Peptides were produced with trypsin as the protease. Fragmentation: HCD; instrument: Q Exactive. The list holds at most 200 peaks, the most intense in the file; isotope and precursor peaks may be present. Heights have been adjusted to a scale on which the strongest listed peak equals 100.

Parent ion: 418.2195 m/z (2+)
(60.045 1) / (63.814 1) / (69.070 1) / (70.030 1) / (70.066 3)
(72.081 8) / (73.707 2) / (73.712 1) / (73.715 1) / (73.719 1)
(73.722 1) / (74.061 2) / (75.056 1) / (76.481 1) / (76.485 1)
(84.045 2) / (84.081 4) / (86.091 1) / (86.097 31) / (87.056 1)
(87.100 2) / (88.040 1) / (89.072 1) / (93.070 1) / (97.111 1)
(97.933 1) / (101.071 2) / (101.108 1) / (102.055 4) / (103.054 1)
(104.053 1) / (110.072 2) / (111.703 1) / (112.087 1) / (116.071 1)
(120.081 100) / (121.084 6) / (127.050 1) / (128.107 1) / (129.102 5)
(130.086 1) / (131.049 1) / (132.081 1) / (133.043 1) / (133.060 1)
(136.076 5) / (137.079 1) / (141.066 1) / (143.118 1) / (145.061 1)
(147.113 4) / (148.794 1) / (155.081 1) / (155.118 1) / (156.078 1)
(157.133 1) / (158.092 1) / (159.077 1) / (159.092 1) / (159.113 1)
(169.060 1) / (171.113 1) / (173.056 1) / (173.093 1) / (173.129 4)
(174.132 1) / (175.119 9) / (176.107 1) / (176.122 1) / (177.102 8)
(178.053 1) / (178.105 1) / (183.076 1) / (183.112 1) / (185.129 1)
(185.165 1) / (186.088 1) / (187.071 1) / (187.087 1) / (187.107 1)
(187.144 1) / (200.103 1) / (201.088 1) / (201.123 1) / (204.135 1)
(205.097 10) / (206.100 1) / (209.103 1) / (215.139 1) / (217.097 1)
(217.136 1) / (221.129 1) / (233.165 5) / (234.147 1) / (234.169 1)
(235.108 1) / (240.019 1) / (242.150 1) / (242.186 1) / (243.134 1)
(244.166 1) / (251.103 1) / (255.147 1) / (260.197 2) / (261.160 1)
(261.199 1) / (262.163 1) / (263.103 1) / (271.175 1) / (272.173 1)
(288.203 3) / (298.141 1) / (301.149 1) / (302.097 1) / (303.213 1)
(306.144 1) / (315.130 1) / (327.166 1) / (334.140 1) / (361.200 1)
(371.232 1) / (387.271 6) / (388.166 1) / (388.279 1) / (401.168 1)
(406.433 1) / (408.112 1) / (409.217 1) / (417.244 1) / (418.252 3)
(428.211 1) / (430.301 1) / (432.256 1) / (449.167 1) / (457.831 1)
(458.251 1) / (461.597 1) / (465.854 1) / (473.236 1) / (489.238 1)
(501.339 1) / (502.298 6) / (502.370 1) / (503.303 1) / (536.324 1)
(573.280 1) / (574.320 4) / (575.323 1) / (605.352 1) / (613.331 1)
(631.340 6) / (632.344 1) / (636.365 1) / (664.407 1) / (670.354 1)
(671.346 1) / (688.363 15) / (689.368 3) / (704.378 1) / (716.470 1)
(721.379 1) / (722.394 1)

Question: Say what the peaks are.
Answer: 72.081 is imm(V), 84.045 is imm(E-H2O), 86.097 is imm(L/I), 87.100 is imm(L/I) isotope, 88.040 is imm(D), 102.055 is imm(E), 112.087 is imm(R-NH3), 120.081 is imm(F), 121.084 is imm(F) isotope, 158.092 is y1-NH3+, 159.077 is internal-GE-CO, 169.060 is internal-GE-H2O, 175.119 is y1+, 176.122 is y1+ isotope, 177.102 is a2+, 178.105 is a2+ isotope, 187.071 is internal-GE, 187.087 is b2-H2O+, 205.097 is b2+, 206.100 is b2+ isotope, 271.175 is y2-NH3+, 288.203 is y2+, 302.097 is internal-GED, 306.144 is a3+, 334.140 is b3+, 387.271 is y3+, 401.168 is internal-GEDV, 409.217 is precursor-H2O++, 449.167 is b4+, 502.298 is y4+, 503.303 is y4+ isotope, 613.331 is y5-H2O+, 631.340 is y5+, 632.344 is y5+ isotope, 670.354 is y6-H2O+, 688.363 is y6+, 689.368 is y6+ isotope

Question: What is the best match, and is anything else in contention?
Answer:
1. FGEDVLR | 99%

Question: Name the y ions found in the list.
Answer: y1, y2, y3, y4, y5 and y6.

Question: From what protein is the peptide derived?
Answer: Eukaryotic translation initiation factor 4E nuclear import factor 1 (NEMVEDRAFT_v1g248360, A7T0K1), residues 1251 to 1257.

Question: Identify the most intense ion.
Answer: The m/z 120.081 peak is imm(F), meaning the immonium ion of phenylalanine.